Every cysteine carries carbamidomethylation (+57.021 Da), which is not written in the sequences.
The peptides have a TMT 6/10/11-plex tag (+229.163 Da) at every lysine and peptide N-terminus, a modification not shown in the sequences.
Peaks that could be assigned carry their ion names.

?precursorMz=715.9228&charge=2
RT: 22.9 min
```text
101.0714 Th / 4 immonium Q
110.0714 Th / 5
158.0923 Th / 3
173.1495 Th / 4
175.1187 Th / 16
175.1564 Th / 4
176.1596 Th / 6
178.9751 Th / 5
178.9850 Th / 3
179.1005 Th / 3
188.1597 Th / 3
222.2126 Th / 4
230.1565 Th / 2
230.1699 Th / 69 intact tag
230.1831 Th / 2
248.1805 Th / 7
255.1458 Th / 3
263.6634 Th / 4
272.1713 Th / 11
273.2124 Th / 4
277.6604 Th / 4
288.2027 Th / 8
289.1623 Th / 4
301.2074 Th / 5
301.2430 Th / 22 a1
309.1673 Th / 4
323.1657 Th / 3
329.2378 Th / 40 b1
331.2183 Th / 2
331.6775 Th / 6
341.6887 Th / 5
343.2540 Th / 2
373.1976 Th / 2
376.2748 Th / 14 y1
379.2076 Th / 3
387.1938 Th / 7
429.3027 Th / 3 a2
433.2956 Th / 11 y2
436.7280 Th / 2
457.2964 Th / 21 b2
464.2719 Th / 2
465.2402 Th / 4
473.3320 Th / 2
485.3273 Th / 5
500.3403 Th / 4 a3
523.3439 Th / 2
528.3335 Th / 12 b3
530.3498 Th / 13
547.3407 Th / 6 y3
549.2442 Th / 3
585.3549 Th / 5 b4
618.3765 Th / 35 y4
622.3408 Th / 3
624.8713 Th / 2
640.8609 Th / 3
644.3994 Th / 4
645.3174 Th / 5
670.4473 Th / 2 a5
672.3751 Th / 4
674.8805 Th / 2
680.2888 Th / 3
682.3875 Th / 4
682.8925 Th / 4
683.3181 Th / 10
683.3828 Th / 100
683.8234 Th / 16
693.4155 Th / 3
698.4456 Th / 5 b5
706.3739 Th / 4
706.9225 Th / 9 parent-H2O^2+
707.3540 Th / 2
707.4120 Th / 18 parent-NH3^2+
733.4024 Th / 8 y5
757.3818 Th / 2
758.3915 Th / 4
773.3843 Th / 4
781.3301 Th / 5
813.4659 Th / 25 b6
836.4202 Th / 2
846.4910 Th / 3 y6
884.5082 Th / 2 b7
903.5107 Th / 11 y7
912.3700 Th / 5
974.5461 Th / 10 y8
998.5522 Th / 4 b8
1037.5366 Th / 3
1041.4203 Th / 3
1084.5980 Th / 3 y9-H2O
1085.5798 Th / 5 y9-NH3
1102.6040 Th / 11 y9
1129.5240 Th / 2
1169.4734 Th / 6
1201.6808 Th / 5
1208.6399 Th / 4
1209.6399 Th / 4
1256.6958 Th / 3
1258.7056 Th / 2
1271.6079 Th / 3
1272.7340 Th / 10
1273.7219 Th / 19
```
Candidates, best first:
1. VQAGLDANGK (prob. 0.99)
PTMs: only the fixed ones
Elemental formula: C56[13C]8H109N15[15N]2O19
Monoisotopic mass: 1429.8295 Da
Mass error: +1.1 ppm
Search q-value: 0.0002
Order not fixed by the main ion series: none

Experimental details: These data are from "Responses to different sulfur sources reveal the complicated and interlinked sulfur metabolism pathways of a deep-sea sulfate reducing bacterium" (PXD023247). The biological source of the sample is Oceanidesulfovibrio marinus. The digestion used trypsin. Precursors were fragmented using HCD; instrument: Q Exactive Plus.